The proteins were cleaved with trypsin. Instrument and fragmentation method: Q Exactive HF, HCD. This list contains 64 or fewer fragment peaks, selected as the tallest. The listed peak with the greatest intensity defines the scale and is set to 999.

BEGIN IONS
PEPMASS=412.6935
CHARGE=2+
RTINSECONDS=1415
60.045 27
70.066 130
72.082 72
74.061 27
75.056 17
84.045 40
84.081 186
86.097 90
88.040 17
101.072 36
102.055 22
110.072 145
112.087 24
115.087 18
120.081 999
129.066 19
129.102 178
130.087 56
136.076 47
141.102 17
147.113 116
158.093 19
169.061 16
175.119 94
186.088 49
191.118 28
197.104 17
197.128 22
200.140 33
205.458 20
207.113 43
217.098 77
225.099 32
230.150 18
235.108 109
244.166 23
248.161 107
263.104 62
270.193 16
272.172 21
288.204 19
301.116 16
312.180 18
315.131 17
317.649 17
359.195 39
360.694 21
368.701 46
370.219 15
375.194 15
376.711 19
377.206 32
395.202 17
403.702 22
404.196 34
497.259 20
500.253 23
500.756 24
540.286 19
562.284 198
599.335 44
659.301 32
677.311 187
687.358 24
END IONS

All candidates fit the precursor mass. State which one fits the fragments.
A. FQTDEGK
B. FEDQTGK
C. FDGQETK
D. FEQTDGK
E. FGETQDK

Choice C (FDGQETK).

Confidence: secure
Matched peaks:
Imm-F	120.081
y5	562.284
y6	677.311
Imm-K-NH3	84.081
y1-H2O	129.102
y1	147.113
a2	235.108
y2	248.161
b2	263.104
y1-NH3	130.087
int(GQ)	186.088
Imm-E-H2O	84.045
y3-H2O	359.195
Imm-Q	101.072
y3	377.206
y6-H2O	659.301
Imm-T	74.061
Imm-E	102.055
int(GQ-CO)	158.093
y2-H2O	230.150
int(GQE)	315.131
Imm-D	88.040
int(DGQ)	301.116